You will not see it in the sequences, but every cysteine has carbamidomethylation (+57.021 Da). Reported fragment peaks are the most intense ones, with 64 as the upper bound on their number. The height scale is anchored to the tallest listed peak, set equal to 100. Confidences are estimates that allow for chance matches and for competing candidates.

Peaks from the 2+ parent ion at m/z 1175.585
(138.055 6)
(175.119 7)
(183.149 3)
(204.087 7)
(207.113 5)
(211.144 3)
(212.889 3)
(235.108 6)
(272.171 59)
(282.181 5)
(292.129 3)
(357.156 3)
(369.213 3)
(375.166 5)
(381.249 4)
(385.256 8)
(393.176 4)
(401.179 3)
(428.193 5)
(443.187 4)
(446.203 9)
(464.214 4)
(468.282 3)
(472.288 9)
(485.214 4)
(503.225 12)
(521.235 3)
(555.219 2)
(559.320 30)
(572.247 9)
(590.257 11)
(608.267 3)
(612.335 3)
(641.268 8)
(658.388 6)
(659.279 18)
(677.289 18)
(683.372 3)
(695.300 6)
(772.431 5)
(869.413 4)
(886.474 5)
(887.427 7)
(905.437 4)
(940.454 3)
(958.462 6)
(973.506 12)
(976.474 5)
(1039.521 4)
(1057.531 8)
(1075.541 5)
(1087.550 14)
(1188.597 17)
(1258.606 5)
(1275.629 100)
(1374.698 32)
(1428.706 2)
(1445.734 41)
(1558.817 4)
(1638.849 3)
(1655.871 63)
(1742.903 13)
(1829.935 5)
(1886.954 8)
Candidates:
1. SFGTAGSSPIAVSTNSNNVSSIPR, probability 99%
Theoretical neutral mass: 2349.1561 Da
Bond coverage: 22 of 23
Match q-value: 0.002
Precursor neutral mass: 2349.155 Da
Annotated peaks:
1275.629 y12+
1655.871 y16+
272.171 y2+
1445.734 y14+
1374.698 y13+
559.320 y5+
677.289 b8-H2O+
1188.597 y11+
1087.550 y10+
1742.903 y17+
973.506 y9+
503.225 b6-H2O+
590.257 b7-H2O+
472.288 y4+
446.203 b5-H2O+
1057.531 b12-H2O+
385.256 y3+
1886.954 y19+
175.119 y1+
887.427 b10-H2O+
958.462 b11-H2O+
695.300 b8+
658.388 y6+
235.108 b2+
1075.541 b12+
1258.606 y12-NH3+
886.474 y8+
375.166 b4-H2O+
772.431 y7+
1829.935 y18+
207.113 a2+
282.181 internal-PIA
976.474 b11+
1558.817 y15+
464.214 b5+
393.176 b4+
381.249 internal-PIAV
905.437 b10+
183.149 internal-PI-CO
608.267 b7+
1638.849 y16-NH3+
369.213 internal-SPIA
292.129 b3+
468.282 internal-PIAVS
521.235 b6+
211.144 internal-PI
1428.706 y14-NH3+

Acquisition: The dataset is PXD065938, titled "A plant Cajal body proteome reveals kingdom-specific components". organism=Nicotiana benthamiana. Recorded for this sample: material: leaf; extract: streptavidin-enriched biotinylated proteins; treatment: biotin labelling; method: Q Exactive HF, top7; pooled peak list. The protein sample was treated with trypsin for digestion. Multiply charged fragments may be listed at their singly charged m/z, since the data were charge-deconvoluted.